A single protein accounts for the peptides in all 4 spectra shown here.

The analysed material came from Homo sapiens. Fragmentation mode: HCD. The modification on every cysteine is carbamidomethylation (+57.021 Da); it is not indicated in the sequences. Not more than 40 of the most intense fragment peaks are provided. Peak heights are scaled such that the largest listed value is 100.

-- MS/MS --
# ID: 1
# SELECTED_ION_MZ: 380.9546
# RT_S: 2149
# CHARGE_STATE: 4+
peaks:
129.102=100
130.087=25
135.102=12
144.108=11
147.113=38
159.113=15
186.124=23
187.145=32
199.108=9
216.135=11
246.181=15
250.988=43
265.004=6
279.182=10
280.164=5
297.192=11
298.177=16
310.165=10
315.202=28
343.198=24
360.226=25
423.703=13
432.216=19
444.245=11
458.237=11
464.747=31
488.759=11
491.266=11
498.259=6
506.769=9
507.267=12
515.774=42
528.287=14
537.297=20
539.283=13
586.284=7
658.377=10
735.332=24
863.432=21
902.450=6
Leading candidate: KSVETIKEDMNVK (99%)
Fragment matches:
| m/z | ion |
|---|---|
| 129.102 | y_1-H2O |
| 515.774 | b_9²⁺ |
| 147.113 | y_1 |
| 315.202 | b_3 |
| 130.087 | y_1-NH3 |
| 360.226 | y_3 |
| 343.198 | y_3-NH3 |
| 735.332 | y_6 |
| 863.432 | y_7 |
| 432.216 | y_7²⁺ |
| 298.177 | b_3-NH3 |
| 246.181 | y_2 |
| 539.283 | y_9²⁺ |
| 423.703 | y_7-NH3²⁺ |
| 507.267 | b_9-NH3²⁺ |
| 488.759 | y_8²⁺ |
| 491.266 | y_4 |
| 297.192 | b_3-H2O |
| 216.135 | b_2 |
| 444.245 | b_4 |
| 658.377 | b_6 |
| 199.108 | b_2-NH3 |
| 506.769 | b_9-H2O²⁺ |

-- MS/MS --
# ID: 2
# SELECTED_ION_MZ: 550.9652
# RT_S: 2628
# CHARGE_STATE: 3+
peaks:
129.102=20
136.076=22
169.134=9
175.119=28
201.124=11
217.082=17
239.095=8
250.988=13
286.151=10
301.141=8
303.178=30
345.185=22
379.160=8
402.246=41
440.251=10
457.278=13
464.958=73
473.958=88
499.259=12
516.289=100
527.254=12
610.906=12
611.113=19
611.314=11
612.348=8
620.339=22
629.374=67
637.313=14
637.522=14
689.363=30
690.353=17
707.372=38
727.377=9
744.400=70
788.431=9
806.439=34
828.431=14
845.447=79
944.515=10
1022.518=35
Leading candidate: KLTNYSVTDLNVQR (99%)
Fragment matches:
| m/z | ion |
|---|---|
| 516.289 | y_4 |
| 845.447 | y_7 |
| 744.400 | y_6 |
| 629.374 | y_5 |
| 402.246 | y_3 |
| 707.372 | b_6 |
| 1022.518 | b_9 |
| 806.439 | b_7 |
| 689.363 | b_6-H2O |
| 303.178 | y_2 |
| 175.119 | y_1 |
| 345.185 | b_6-H2O²⁺ |
| 620.339 | b_5 |
| 136.076 | imm(Y) |
| 217.082 | internal TD |
| 457.278 | b_4 |
| 499.259 | y_4-NH3 |
| 201.124 | internal VT |
| 286.151 | y_2-NH3 |
| 440.251 | b_4-NH3 |
| 944.515 | y_8 |
| 727.377 | y_6-NH3 |
| 788.431 | b_7-H2O |
| 612.348 | y_5-NH3 |
| 379.160 | internal TNY |

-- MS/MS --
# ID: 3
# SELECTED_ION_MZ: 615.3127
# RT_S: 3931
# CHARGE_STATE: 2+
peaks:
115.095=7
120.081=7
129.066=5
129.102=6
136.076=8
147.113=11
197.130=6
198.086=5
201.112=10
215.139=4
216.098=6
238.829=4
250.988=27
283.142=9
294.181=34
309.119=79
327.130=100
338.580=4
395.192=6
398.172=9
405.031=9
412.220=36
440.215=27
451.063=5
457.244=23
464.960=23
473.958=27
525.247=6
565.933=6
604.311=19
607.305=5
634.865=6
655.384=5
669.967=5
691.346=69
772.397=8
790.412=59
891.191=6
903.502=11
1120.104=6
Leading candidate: [-17.0265]-QSQIVSFYFK (99%)
Fragment matches:
| m/z | ion |
|---|---|
| 327.130 | b_3 |
| 309.119 | b_3-H2O |
| 691.346 | y_5 |
| 790.412 | y_6 |
| 412.220 | a_4 |
| 294.181 | y_2 |
| 440.215 | b_4 |
| 457.244 | y_3 |
| 604.311 | y_4 |
| 903.502 | y_7 |
| 147.113 | y_1 |
| 398.172 | internal SFY |
| 772.397 | y_6-H2O |
| 136.076 | imm(Y) |
| 120.081 | imm(F) |
| 216.098 | internal SQ |
| 129.102 | y_1-H2O |
| 198.086 | internal SQ-H2O |

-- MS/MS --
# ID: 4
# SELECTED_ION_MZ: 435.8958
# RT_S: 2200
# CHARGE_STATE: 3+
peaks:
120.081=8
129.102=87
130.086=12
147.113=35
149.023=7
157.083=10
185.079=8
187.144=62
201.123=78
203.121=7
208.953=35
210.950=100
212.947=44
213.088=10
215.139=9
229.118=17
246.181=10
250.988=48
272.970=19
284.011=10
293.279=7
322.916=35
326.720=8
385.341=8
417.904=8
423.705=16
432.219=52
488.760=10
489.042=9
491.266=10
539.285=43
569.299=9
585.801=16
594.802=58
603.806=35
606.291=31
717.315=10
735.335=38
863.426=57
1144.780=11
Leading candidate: VETIKEDMNVK (99%)
Fragment matches:
| m/z | ion |
|---|---|
| 129.102 | y_1-H2O |
| 201.123 | a_2 |
| 187.144 | internal TI-CO |
| 594.802 | y_10-H2O²⁺ |
| 863.426 | y_7 |
| 432.219 | y_7²⁺ |
| 539.285 | y_9²⁺ |
| 735.335 | y_6 |
| 147.113 | y_1 |
| 603.806 | y_10²⁺ |
| 606.291 | y_5 |
| 229.118 | b_2 |
| 423.705 | y_7-NH3²⁺ |
| 130.086 | y_1-NH3 |
| 246.181 | y_2 |
| 491.266 | y_4 |
| 488.760 | y_8²⁺ |
| 215.139 | internal TI |

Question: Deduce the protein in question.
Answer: Interferon gamma (IFNG, P01579).

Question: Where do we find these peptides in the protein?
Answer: QSQIVSFYFK (69-78), KSVETIKEDMNVK (91-103), VETIKEDMNVK (93-103), KLTNYSVTDLNVQR (117-130).

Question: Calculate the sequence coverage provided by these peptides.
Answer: 22% of the sequence (37 out of 166 residues).